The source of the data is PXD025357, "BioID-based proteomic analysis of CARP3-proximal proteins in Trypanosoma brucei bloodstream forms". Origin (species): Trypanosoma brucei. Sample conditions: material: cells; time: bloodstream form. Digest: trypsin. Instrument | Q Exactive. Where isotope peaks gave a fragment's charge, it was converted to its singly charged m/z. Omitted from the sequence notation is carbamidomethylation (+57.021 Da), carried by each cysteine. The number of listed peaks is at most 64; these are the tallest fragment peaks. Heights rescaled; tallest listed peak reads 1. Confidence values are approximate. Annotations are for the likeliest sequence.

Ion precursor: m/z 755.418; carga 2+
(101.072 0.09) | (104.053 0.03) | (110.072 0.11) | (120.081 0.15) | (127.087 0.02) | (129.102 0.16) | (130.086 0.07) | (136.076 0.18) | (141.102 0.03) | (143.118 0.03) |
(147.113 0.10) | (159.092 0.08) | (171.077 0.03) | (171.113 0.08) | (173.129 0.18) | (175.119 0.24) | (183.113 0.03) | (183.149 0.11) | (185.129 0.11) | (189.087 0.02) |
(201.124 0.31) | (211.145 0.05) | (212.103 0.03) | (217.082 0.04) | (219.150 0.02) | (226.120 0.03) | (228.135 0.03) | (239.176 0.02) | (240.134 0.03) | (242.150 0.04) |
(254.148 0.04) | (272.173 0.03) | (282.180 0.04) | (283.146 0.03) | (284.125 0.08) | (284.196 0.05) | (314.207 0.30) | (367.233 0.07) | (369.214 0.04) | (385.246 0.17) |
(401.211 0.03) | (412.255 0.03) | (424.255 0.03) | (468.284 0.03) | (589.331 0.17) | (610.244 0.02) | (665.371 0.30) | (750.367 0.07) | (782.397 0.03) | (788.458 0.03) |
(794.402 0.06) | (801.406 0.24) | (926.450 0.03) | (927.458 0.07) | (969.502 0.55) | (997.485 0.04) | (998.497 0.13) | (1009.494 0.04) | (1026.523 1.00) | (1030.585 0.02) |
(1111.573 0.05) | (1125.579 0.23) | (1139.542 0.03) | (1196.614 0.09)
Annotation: 175.12 is y1; 589.33 is y5; 801.41 is y7; 401.21 is y7^2+; 969.50 is y9; 1026.52 is y10; 1125.58 is y11; 1196.61 is y12; 201.12 is b2; 314.21 is b3; 385.25 is b4; 1009.49 is y10-17; 183.11 is b2-18; 367.23 is b4-18; 788.46 is b9-18; 173.13 is a2; 143.12 is internal AV-28; 171.11 is internal AV; 185.13 is internal LA; 226.12 is internal GPA; 228.14 is internal AVG; 284.13 is internal APD; 284.20 is internal VLA
Ranking:
  TVLAVGPAPDSLVDR	99%
Share of listed intensity explained: 62%; Bond coverage: 8 of 14; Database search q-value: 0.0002; Protein match: peptidyl-tRNA hydrolase (Tb07.10C21.510, Q582G7); Residues: 184-198; Neutral mass: 1508.821 Da; Residues whose order the peaks leave open: T1-V2, P7-A8, P9-D10, S11-D14